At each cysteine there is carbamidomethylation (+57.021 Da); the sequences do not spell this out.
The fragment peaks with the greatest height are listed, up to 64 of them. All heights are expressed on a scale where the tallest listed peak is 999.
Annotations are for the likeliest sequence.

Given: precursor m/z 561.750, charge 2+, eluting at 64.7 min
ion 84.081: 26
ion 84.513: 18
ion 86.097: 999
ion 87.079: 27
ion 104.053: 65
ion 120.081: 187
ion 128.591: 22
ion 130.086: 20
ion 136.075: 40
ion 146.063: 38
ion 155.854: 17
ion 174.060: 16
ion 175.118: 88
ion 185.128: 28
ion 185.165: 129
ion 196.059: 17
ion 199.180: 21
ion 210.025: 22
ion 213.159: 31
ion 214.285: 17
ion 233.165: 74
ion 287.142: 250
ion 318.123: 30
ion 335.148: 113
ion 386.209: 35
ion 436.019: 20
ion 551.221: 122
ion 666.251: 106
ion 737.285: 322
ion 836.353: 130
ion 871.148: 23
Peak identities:
m/z 86.097: immonium L/I
m/z 737.285: y6
m/z 287.142: b2
m/z 836.353: y7
m/z 185.165: internal-IV-CO
m/z 551.221: y4
m/z 335.148: y2
m/z 666.251: y5
m/z 175.118: y1
m/z 104.053: immonium M
m/z 146.063: a1
m/z 386.209: b3
m/z 213.159: internal-IV
m/z 318.123: y2-NH3
m/z 174.060: b1
Call: (+42.01)-MIVADSECR 99%
Modifications: acetylation on the N-terminus; Formula: C44H75N13O17S2; Calculated monoisotopic mass: 1121.4845 Da; Bonds covered: 7 of 8; Neutral mass: 1121.485 Da

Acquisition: The sample was prepared from Homo sapiens. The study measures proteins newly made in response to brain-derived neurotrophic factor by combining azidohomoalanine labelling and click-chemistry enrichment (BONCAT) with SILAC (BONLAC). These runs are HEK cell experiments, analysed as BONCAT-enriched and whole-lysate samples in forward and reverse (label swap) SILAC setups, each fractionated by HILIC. Conditions of this sample: material: cultured cells; fraction: HILIC fraction 10. Proteins were cut into peptides with trypsin. Peptide fragmentation: HCD.